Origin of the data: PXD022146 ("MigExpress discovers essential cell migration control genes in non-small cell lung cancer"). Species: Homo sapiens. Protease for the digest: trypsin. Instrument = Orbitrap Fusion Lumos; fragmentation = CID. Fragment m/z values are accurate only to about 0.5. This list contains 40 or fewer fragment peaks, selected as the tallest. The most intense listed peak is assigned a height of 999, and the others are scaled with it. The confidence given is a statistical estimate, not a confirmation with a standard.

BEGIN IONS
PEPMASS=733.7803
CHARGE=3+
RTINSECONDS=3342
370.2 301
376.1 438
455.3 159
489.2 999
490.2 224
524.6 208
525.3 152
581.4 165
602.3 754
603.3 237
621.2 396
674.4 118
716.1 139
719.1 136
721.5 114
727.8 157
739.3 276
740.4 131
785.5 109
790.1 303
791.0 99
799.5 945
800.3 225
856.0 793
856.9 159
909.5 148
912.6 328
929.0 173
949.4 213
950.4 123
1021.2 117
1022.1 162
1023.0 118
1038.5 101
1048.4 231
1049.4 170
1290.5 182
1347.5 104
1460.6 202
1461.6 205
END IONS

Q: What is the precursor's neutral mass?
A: With 1.00728 as the proton mass, (m/z − 1.00728) × 3 = 2198.319 Da.

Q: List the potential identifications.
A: (tmt)-IYDITNVLEGIHLIK(tmt) (prob. 0.99)

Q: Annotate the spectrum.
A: y1 +K(tmt) at 376.1 | y2 +I at 489.2 | y3 +L at 602.3 | y4 +H at 739.3 | y4^2 at 370.2 | y6 +GI at 909.5 | y6^2 at 455.3 | y7 +E at 1038.5 | y12^2 at 790.1 | y14^2 +YD at 929.0 | b3 +(tmt)-IYD at 621.2 | b6 +ITN at 949.4 | b7 +V at 1048.4 | b7^2 at 524.6 | b8^2 +L at 581.4 | b9 +E at 1290.5 | b10 +G at 1347.5 | b10^2 at 674.4 | b11 +I at 1460.6 | b12^2 +H at 799.5 | b13^2 +L at 856.0 | b14^2 +I at 912.6 | parent-H2O^3 at 727.8 | y2 iso1 at 490.2 | y3 iso1 at 603.3 | y4 iso1 at 740.4 | b6 iso1 at 950.4 | b7 iso1 at 1049.4 | b11 iso1 at 1461.6

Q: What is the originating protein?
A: Transcription factor E2F3 (E2F3, O00716), residues 218 to 232.